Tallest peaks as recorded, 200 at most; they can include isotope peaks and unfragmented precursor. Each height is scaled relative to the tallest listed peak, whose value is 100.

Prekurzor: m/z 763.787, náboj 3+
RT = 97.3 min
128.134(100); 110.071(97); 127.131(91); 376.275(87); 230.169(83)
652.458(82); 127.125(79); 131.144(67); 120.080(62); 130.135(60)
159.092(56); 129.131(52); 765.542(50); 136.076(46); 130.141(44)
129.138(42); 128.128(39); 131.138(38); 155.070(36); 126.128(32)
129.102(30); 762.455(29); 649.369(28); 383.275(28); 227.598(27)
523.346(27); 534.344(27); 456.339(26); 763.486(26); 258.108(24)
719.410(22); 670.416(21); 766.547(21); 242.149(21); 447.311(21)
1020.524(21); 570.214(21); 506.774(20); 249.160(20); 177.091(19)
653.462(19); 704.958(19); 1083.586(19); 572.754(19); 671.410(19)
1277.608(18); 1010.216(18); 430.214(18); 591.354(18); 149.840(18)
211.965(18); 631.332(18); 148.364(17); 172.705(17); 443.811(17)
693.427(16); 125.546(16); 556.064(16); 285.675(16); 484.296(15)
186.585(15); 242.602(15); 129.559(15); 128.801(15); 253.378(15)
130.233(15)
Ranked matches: {"[+229.1629]-LLPVLQEALSAYLDSAK[+229.1629]": "firm"}
Modified residues: a TMT 6/10/11-plex tag on the N-terminus and a TMT 6/10/11-plex tag on K17 | Bonds covered: 8 of 16 | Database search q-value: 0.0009 | Species: Mus musculus | Observed mass: 2288.339 Da | Order taken from the database: L1-L2, P3-V4, Q6-L9, S10-L13
Matched peaks: 126.13 reporter, 127.13 reporter, 127.13 reporter, 128.13 reporter, 128.13 reporter, 129.13 reporter, 129.14 reporter, 130.14 reporter, 130.14 reporter, 131.14 reporter, 131.14 reporter, 136.08 Imm-Y, 230.17 tag ion, 376.28 y(1)+, 447.31 y(2)+, 456.34 b(2)+, 534.34 y(3)+, 649.37 y(4)+, 652.46 b(4)+, 653.46 b(4)+ isotope, 765.54 b(5)+, 766.55 b(5)+ isotope, 1083.59 y(8)+

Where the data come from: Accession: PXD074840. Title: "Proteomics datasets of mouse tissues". The biological material was derived from Mus musculus. Tissue-resolved proteome and N-glycoproteome atlas of adult male and female C57BL/6N mice across many tissues. Each tissue was analysed as a TMT 11-plex set of five males and five females plus a pooled reference. Sample details: strain: C57BL/6N; sex: male and female mixed in TMT set. The proteins were cleaved with trypsin. Which instrument and fragmentation? Orbitrap Exploris 240 and HCD.